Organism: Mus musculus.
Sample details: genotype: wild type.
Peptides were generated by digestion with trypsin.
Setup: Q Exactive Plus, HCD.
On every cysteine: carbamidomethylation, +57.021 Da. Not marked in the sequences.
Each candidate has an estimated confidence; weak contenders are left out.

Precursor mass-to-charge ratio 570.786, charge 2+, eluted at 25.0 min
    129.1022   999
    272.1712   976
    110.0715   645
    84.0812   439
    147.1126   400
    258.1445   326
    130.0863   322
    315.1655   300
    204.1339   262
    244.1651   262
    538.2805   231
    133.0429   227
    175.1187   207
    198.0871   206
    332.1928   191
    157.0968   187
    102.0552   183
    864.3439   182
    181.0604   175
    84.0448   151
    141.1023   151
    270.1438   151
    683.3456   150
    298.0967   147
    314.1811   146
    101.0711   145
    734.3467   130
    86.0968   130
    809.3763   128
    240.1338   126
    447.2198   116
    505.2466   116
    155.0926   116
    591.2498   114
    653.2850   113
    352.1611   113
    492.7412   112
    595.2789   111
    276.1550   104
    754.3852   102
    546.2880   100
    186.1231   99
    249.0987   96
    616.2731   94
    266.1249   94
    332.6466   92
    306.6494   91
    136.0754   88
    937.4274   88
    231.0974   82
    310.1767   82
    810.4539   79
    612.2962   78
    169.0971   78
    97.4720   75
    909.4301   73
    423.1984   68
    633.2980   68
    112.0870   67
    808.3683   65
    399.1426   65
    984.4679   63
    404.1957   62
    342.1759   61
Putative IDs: unassigned
Neutral mass: 1139.557 Da